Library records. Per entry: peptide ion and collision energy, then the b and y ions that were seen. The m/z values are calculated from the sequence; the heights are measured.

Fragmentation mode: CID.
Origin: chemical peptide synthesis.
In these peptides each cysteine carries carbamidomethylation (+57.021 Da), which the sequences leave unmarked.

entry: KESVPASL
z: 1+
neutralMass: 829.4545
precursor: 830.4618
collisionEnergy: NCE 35
peak_list:
- [258.145, 33, "b2"]
- [345.177, 3, "b3"]
- [387.224, 100, "y4"]
- [444.245, 97, "b4"]
- [486.292, 11, "y5"]
- [541.298, 4, "b5"]
- [573.324, 5, "y6"]
- [612.335, 22, "b6"]
- [699.367, 51, "b7"]
- [702.367, 9, "y7"]

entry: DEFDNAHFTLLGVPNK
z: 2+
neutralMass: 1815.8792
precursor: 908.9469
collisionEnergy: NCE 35
peak_list:
- [358.208, 54, "y3"]
- [457.277, 4, "y4"]
- [507.172, 1, "b4"]
- [514.298, 15, "y5"]
- [563.324, 3, "y10^2+"]
- [595.759, 1, "b10^2+"]
- [627.382, 11, "y6"]
- [655.864, 15, "y12^2+"]
- [680.812, 1, "b12^2+"]
- [692.252, 5, "b6"]
- [713.378, 6, "y13^2+"]
- [740.466, 10, "y7"]
- [786.912, 24, "y14^2+"]
- [829.311, 15, "b7"]
- [835.894, 1, "b15^2+"]
- [841.514, 17, "y8"]
- [851.433, 21, "y15^2+"]
- [976.380, 11, "b8"]
- [988.583, 22, "y9"]
- [1077.427, 7, "b9"]
- [1125.641, 26, "y10"]
- [1190.511, 15, "b10"]
- [1196.679, 9, "y11"]
- [1303.595, 25, "b11"]
- [1310.722, 7, "y12"]
- [1360.617, 15, "b12"]
- [1425.749, 4, "y13"]
- [1459.685, 100, "b13"]
- [1670.781, 2, "b15"]

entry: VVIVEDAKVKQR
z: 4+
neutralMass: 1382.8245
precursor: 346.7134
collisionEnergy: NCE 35
peak_list:
- [199.144, 10, "b2"]
- [243.829, 5, "y6^3+"]
- [282.171, 1, "y7^3+"]
- [358.208, 4, "y9^3+"]
- [365.240, 3, "y6^2+"]
- [395.903, 100, "y10^3+"]
- [422.754, 6, "y7^2+"]
- [428.926, 13, "y11^3+"]
- [487.275, 27, "y8^2+"]
- [536.809, 9, "y9^2+"]

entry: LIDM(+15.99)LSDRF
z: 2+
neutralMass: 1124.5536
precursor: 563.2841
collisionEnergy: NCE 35
peak_list:
- [166.086, 2, "y1"]
- [227.175, 12, "b2"]
- [262.627, 5, "y4^2+"]
- [322.187, 6, "y2"]
- [342.202, 6, "b3"]
- [392.687, 1, "y6^2+"]
- [437.214, 11, "y3"]
- [450.200, 13, "y7^2+"]
- [480.745, 60, "b8^2+"]
- [489.238, 15, "b4"]
- [506.742, 8, "y8^2+"]
- [524.246, 43, "y4"]
- [602.322, 12, "b5"]
- [637.330, 20, "y5"]
- [689.354, 4, "b6"]
- [784.366, 15, "y6"]
- [804.381, 4, "b7"]
- [899.393, 100, "y7"]
- [960.482, 15, "b8"]
- [1012.477, 3, "y8"]

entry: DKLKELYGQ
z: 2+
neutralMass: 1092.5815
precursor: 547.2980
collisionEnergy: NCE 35
peak_list:
- [204.098, 32, "y2"]
- [243.158, 2, "b4^2+"]
- [244.129, 21, "b2"]
- [357.213, 30, "b3"]
- [367.161, 36, "y3"]
- [425.737, 2, "y7^2+"]
- [445.753, 5, "b7^2+"]
- [474.263, 10, "b8^2+"]
- [480.245, 17, "y4"]
- [485.308, 21, "b4"]
- [489.785, 100, "y8^2+"]
- [609.288, 18, "y5"]
- [614.351, 9, "b5"]
- [727.435, 41, "b6"]
- [737.383, 70, "y6"]
- [850.467, 97, "y7"]
- [890.498, 61, "b7"]
- [947.520, 48, "b8"]

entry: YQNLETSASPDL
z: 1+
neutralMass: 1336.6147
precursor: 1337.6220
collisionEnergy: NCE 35
peak_list:
- [431.214, 2, "y4"]
- [502.251, 2, "y5"]
- [519.256, 4, "b4"]
- [589.283, 4, "y6"]
- [648.299, 6, "b5"]
- [690.330, 21, "y7"]
- [749.346, 15, "b6"]
- [819.373, 19, "y8"]
- [836.378, 11, "b7"]
- [907.416, 32, "b8"]
- [932.457, 11, "y9"]
- [994.448, 100, "b9"]
- [1046.500, 7, "y10"]
- [1091.500, 6, "b10"]
- [1174.559, 1, "y11"]
- [1206.527, 33, "b11"]

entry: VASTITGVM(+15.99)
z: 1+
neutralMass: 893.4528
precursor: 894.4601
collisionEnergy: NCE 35
peak_list:
- [265.122, 4, "y2"]
- [322.143, 5, "y3"]
- [423.191, 100, "y4"]
- [472.277, 9, "b5"]
- [536.275, 18, "y5"]
- [573.324, 18, "b6"]
- [630.346, 22, "b7"]
- [637.323, 13, "y6"]
- [724.355, 24, "y7"]
- [729.414, 78, "b8"]